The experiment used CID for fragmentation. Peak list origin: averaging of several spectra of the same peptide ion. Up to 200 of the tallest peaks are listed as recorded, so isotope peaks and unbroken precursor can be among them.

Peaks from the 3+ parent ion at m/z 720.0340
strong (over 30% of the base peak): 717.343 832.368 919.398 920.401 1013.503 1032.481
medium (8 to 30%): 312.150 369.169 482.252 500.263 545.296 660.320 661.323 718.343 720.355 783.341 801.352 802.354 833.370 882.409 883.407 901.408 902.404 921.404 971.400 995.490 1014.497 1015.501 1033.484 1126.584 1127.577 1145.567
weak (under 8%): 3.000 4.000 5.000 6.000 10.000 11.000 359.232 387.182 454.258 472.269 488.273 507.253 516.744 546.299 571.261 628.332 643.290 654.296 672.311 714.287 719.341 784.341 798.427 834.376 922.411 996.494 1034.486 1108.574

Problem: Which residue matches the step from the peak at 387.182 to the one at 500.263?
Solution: Gap: 113.081 | Match: leucine or isoleucine (L/I) | Residue mass: 113.084

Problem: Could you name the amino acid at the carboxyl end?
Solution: Arginine (R).

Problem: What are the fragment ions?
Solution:
312.15 b3-H2O
359.23 y3
369.17 b4-H2O
387.18 b4
472.27 a5
482.25 b5-H2O
488.27 y4
500.26 b5
516.74 y10 2+
545.30 y5
546.30 y5 13C
643.29 y6-NH3
654.30 b7-H2O
660.32 y6
661.32 y6 13C
672.31 b7
717.34 y7
718.34 y7 13C
719.34 y7 13C2
783.34 b8-H2O
784.34 b8-H2O 13C
801.35 b8
802.35 b8 13C
832.37 y8
833.37 y8 13C
834.38 y8 13C2
882.41 b9-H2O
883.41 b9-H2O 13C
919.40 y9
920.40 y9 13C
921.40 y9 13C2
922.41 y9 13C3
995.49 b10-H2O
996.49 b10-H2O 13C
1013.50 b10
1014.50 b10 13C
1015.50 b10 13C2
1032.48 y10
1033.48 y10 13C
1034.49 y10 13C2
1108.57 b11-H2O
1126.58 b11
1127.58 b11 13C
1145.57 y11

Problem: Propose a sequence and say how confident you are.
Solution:
#1 ESLGIGDEVLLLSDGN(deam)GELAR | 99%

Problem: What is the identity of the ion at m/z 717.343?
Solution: At m/z 717.343 the ion is y7, which denotes the last 7 residues (GNGELAR), charge 1+.

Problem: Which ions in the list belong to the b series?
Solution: b4, b5, b7, b8, b10 and b11.